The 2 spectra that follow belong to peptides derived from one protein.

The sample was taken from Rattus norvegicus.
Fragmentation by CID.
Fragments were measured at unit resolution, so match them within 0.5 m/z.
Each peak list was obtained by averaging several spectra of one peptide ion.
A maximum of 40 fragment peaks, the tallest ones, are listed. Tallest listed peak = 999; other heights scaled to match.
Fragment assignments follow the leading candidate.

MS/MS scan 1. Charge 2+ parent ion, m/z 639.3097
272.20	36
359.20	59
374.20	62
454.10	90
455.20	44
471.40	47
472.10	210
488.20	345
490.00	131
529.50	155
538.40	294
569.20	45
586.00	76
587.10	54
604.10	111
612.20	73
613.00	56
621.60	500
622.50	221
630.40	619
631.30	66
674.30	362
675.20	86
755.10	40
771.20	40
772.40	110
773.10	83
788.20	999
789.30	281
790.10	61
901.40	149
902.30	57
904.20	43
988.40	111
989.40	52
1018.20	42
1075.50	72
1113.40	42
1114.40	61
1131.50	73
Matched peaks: y3 = 374.20; b5-H2O = 472.10; y4 = 488.20; b5 = 490.00; y9²⁺ = 538.40; b6 = 604.10; parent-H2O²⁺ = 630.40; y5 = 674.30; y5 M+1 = 675.20; y6 = 788.20; y6 M+1 = 789.30; y7 = 901.40; y7 M+1 = 902.30; b8 = 904.20; y8 = 988.40; y8 M+1 = 989.40; b9 = 1018.20; y9 = 1075.50; b10-H2O = 1113.40; b10-NH3 = 1114.40; b10 = 1131.50
Match: SDSSINWNNLK
P(correct): 0.99
Alternative assignments: none

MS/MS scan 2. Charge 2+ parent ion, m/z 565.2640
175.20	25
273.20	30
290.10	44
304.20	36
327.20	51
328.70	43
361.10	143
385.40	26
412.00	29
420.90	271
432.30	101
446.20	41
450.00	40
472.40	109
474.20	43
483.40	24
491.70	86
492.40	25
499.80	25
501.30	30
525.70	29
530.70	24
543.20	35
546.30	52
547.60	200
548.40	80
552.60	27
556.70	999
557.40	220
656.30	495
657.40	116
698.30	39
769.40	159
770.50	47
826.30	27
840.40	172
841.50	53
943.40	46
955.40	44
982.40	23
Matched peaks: y1 = 175.20; b2 = 290.10; y2 = 304.20; y5²⁺ = 328.70; b3 = 361.10; y6²⁺ = 385.40; y7²⁺ = 420.90; y3 = 432.30; a4 = 446.20; y8²⁺ = 472.40; b4 = 474.20; b5-H2O = 543.20; parent-H2O²⁺ = 556.70; y5 = 656.30; y5 M+1 = 657.40; b6 = 698.30; y6 = 769.40; y6 M+1 = 770.50; b7 = 826.30; y7 = 840.40; y7 M+1 = 841.50; y8 = 943.40; b8 = 955.40
Match: WCALSHQER
P(correct): 0.99
Alternative assignments: none

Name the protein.
Serotransferrin (Tf, P12346).

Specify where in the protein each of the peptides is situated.
WCALSHQER (362-370), SDSSINWNNLK (456-466).

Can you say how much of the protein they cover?
They account for 20 of the protein's 698 residues (3%).